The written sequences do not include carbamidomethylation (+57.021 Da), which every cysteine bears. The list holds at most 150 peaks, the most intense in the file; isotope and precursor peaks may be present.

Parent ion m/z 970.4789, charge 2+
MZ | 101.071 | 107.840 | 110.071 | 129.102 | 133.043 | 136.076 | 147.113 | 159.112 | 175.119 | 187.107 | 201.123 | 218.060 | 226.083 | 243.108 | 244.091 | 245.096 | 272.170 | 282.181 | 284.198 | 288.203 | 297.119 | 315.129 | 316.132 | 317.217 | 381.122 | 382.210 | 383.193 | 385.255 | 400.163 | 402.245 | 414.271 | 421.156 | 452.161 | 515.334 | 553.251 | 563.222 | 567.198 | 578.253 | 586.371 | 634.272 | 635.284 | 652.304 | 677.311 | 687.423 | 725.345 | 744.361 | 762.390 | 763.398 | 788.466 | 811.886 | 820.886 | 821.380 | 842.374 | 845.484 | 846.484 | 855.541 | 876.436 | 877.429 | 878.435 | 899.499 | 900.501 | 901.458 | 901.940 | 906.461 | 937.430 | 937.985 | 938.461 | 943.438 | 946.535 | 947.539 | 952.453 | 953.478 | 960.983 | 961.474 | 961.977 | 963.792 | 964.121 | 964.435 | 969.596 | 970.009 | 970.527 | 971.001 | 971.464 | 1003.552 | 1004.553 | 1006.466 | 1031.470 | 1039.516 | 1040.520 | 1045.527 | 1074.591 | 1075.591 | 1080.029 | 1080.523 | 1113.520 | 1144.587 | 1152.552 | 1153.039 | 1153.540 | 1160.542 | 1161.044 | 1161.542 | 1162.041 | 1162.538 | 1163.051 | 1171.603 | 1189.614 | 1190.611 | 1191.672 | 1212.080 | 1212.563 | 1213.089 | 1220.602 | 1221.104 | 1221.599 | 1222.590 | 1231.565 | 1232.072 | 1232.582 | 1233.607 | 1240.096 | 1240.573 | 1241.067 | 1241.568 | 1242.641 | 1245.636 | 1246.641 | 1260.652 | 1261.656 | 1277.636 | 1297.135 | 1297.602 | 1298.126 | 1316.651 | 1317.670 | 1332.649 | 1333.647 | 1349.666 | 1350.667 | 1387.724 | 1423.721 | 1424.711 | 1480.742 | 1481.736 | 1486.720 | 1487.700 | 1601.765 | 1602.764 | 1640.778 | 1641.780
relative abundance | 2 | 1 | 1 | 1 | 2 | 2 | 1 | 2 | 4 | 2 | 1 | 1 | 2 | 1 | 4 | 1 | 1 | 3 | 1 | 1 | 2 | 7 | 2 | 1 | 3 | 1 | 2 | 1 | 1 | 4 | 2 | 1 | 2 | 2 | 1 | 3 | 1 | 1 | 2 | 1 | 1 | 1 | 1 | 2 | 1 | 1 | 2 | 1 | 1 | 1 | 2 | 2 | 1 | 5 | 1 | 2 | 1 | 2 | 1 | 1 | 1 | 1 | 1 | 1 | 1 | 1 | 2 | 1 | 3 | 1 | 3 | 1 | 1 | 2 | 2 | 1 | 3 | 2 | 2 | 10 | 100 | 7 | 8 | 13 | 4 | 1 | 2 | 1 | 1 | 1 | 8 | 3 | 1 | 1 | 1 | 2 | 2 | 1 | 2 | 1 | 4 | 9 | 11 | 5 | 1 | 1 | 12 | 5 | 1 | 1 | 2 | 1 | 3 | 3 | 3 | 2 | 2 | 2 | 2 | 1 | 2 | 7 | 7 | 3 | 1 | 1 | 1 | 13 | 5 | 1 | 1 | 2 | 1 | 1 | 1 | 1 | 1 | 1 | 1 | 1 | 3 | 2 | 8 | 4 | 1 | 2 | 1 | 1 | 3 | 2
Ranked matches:
* VSICGYADAGTGTTAINLR - near certain, 99%
Calculated mass: 1938.9469 Da
Error: -1.9 ppm
Bonds covered: 17 of 18
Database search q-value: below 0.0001
Order taken from the database: V1-S2
Peak annotations: 133.043: imm(C(cam)), 136.076: imm(Y), 159.112: a2, 175.119: y1, 187.107: b2, 201.123: internal SI, 218.060: internal CG, 282.181: b3-H2O, 288.203: y2, 381.122: internal CGY, 402.245: y3, 452.161: internal CGYA, 515.334: y4, 586.371: y5, 687.423: y6, 788.466: y7, 811.886: y16-H2O++, 820.886: y16++, 821.380: y16++ isotope, 845.484: y8, 846.484: y8 isotope, 877.429: y17++, 946.535: y9, 947.539: y9 isotope, 961.474: precursor-H2O++, 961.977: precursor-H2O++ isotope, 1003.552: y10, 1004.553: y10 isotope, 1074.591: y11, 1075.591: y11 isotope, 1171.603: y12-H2O, 1189.614: y12, 1190.611: y12 isotope, 1242.641: y13-H2O, 1260.652: y13, 1261.656: y13 isotope, 1423.721: y14, 1480.742: y15, 1481.736: y15 isotope, 1640.778: y16, 1641.780: y16 isotope
Probably co-isolated: QDAIGTPYCVTVDHQTLEDNCVTLR (3+, m/z 969.12): 244.091: b2, 315.129: b3, 762.390: y6, 1006.466: y8, 1220.602: y10

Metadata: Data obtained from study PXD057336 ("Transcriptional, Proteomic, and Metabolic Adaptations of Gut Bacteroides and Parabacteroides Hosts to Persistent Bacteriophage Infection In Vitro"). Peptides were generated by digestion with trypsin. Spectra from Orbitrap Exploris 480, fragmentation method HCD.